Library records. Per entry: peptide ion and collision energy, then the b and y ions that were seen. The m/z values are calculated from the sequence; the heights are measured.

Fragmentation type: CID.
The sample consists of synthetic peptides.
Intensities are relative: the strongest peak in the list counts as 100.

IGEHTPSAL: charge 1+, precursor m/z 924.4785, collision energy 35
290.17 2 y3
387.22 7 y4
437.21 9 b4
488.27 6 y5
538.26 100 b5
625.33 11 y6
722.35 2 b7
754.37 3 y7
793.38 50 b8
811.39 3 y8

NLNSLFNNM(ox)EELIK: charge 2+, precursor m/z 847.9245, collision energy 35
260.20 3 y2
342.18 3 b3
373.28 9 y3
429.21 8 b4
502.32 7 y4
503.75 1 y8²⁺
542.29 17 b5
577.28 2 y9²⁺
631.37 7 y5
633.82 4 y10²⁺
677.34 2 y11²⁺
689.36 14 b6
734.36 37 y12²⁺
778.40 7 y6
790.90 6 y13²⁺
803.40 8 b7
892.44 26 y7
917.45 1 b8
1006.49 61 y8
1064.48 2 b9
1153.56 100 y9
1193.53 3 b10
1266.64 16 y10
1322.57 8 b11
1353.67 20 y11
1435.65 7 b12
1467.71 11 y12
1548.74 22 b13

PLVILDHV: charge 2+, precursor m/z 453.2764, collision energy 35
211.14 54 b2
255.15 6 y2
310.21 29 b3
370.17 9 y3
394.74 40 b7²⁺
404.75 2 y7²⁺
423.30 13 b4
483.26 20 y4
536.38 6 b5
596.34 52 y5
651.41 6 b6
695.41 100 y6
788.47 5 b7
808.49 9 y7

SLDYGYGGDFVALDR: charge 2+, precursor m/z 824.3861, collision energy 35
290.15 7 y2
316.15 10 b3
403.23 8 y3
474.27 38 y4
475.24 4 y9²⁺
479.21 6 b4
536.24 10 b5
556.77 2 y10²⁺
573.34 9 y5
585.28 3 y11²⁺
666.81 24 y12²⁺
699.30 25 b6
720.40 11 y6
724.33 25 y13²⁺
756.32 11 b7
813.34 3 b8
835.43 9 y7
892.45 27 y8
928.37 7 b9
949.47 100 y9
1075.44 6 b10
1112.54 32 y10
1169.56 54 y11
1174.51 23 b11
1245.54 8 b12
1332.62 12 y12
1358.63 8 b13
1447.65 6 y13
1473.65 4 b14

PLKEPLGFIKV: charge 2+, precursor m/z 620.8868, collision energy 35
211.14 12 b2
246.18 19 y2
339.24 18 b3
359.27 7 y3
387.25 5 y7²⁺
441.76 5 b8²⁺
451.77 6 y8²⁺
468.28 61 b4
498.30 19 b9²⁺
506.33 18 y4
515.82 64 y9²⁺
562.35 100 b10²⁺
563.36 15 y5
565.33 8 b5
572.36 39 y10²⁺
676.44 5 y6
678.42 11 b6
735.44 5 b7
773.49 95 y7
882.51 19 b8
902.53 54 y8
995.59 80 b9
1030.63 53 y9
1123.69 5 b10
1143.71 7 y10

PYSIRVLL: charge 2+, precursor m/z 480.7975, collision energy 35
245.19 3 y2
261.12 24 b2
309.17 4 b5²⁺
344.25 2 y3
348.16 7 b3
350.74 2 y6²⁺
358.71 10 b6²⁺
415.25 64 b7²⁺
461.24 1 b4
500.36 7 y4
613.44 9 y5
617.34 5 b5
700.47 100 y6
716.41 9 b6
829.49 8 b7
863.53 17 y7

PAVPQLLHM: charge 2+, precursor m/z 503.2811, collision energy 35
169.10 27 b2
268.17 33 b3
287.12 7 y2
365.22 1 b4
369.70 4 y6²⁺
400.20 3 y3
419.24 10 y7²⁺
428.76 15 b8²⁺
513.29 2 y4
606.36 3 b6
641.34 1 y5
719.45 4 b7
738.40 100 y6
837.47 12 y7
908.50 3 y8

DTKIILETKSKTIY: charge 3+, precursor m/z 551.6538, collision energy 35
182.08 15 y1
295.17 3 y2
345.18 3 b3
370.22 3 y6²⁺
420.74 94 y7²⁺
458.26 15 b4
485.27 21 y8²⁺
524.31 6 y4
541.81 9 y9²⁺
571.34 18 b5
598.35 18 y10²⁺
611.34 26 y5
629.37 21 b11²⁺
654.89 100 y11²⁺
679.90 18 b12²⁺
684.43 9 b6
718.94 53 y12²⁺
736.44 85 b13²⁺
739.43 9 y6
769.46 6 y13²⁺
813.47 24 b7
840.48 9 y7
914.52 6 b8
969.53 3 y8

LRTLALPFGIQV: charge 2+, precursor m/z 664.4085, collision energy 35
246.14 16 y2
270.19 3 b2
359.23 3 y3
371.24 3 b3
383.25 1 b7²⁺
416.25 9 y4
484.32 8 b4
485.30 17 b9²⁺
541.84 50 b10²⁺
555.36 52 b5
563.32 8 y5
605.87 100 b11²⁺
668.45 22 b6
765.50 3 b7
773.46 23 y7
844.49 8 y8
912.57 21 b8
957.58 1 y9
969.59 15 b9
1058.62 5 y10
1082.67 80 b10
1210.73 1 b11